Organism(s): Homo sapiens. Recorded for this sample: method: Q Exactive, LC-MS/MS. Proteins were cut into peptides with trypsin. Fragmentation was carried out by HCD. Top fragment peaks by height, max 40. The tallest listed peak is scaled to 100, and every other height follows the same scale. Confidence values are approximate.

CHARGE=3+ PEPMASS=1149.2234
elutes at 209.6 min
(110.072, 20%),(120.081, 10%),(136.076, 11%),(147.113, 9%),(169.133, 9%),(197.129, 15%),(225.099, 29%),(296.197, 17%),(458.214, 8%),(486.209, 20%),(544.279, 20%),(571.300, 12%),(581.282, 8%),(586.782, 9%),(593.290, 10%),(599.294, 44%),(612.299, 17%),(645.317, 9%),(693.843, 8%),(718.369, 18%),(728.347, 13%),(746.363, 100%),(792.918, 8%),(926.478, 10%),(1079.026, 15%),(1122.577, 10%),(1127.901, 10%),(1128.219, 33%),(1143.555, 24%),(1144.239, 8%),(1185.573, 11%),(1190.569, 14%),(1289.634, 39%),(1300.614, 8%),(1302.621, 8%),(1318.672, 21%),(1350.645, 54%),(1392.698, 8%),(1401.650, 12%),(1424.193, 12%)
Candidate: HSGGFIFPPSYVPVVMSELTDQMTFM[Oxidation]ERVK
Probability correct: 85%
Runners-up: HSGGFIFPPSYVPVVMSELTDQM[Oxidation]TFMERVK (5%)
Too few site-determining ions to place the modification firmly.
PTMs: oxidation on M26
Precursor mass error: -2.1 ppm
Order taken from the database: H1-S2, G3-F5, P8-Y11, M16-L19, Q22-M23, T24-V29
Ions assigned, taking the likeliest candidate:
746.363  b7
599.294  b6
1289.634  b12
225.099  b2
1143.555  parent-NH3³⁺
544.279  int PPSYV
110.072  immonium H
486.209  b5
718.369  a7
296.197  int VPV
1079.026  y18²⁺
197.129  int VP
1190.569  b11
728.347  b7-H2O
1401.650  y11
571.300  a6
1424.193  y24²⁺
1185.573  y9
136.076  immonium Y
120.081  immonium F
926.478  y7
593.290  y9²⁺
1127.901  parent-CH4SO³⁺
645.317  b12²⁺
586.782  b11-H2O²⁺
147.113  y1
169.133  int VP-CO
693.843  b13²⁺
792.918  b15²⁺
1302.621  b24-NH3²⁺
1300.614  y10
581.282  b6-H2O
458.214  a5